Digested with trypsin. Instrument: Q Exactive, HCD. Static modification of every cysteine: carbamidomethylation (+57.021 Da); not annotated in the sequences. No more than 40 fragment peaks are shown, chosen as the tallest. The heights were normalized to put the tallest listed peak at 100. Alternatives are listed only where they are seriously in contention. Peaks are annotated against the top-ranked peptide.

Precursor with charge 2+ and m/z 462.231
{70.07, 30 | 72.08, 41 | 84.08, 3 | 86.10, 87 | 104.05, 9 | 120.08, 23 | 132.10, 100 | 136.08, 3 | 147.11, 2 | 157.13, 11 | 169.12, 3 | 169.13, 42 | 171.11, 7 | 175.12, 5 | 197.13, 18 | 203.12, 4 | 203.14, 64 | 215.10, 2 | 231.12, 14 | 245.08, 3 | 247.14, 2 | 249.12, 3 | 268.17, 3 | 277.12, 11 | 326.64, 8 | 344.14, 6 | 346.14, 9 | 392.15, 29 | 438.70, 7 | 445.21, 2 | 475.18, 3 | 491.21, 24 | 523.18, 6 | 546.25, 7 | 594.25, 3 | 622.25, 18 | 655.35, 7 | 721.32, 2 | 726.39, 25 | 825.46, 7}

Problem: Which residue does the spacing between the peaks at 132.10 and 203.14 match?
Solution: The separation is 71.04, consistent with alanine (A) at residue mass 71.04.

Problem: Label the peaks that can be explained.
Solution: 132.10 -> y1; 203.14 -> y2; 277.12 -> b2; 392.15 -> b3; 491.21 -> b4; 622.25 -> b5; 721.32 -> b6; 249.12 -> a2; 171.11 -> VA internal; 203.12 -> VM-CO internal; 215.10 -> DV internal; 231.12 -> VM internal; 245.08 -> ED internal; 344.14 -> EDV internal; 346.14 -> DVM internal; 445.21 -> DVMV internal; 475.18 -> EDVM internal; 72.08 -> imm(V); 86.10 -> imm(L/I); 104.05 -> imm(M); 120.08 -> imm(F)

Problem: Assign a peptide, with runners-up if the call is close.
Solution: FEDVMVAL - 0.99

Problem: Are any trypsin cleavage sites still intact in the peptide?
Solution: Missed cleavages: none.

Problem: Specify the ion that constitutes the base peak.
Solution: That peak, m/z 132.10, is y1: the last residue (L), charge 1+.

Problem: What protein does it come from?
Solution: Annexin (PSYICH_LOCUS8750, A0A9P0GAD9), residues 83 to 90.

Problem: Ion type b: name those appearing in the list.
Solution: b2, b3, b4, b5 and b6.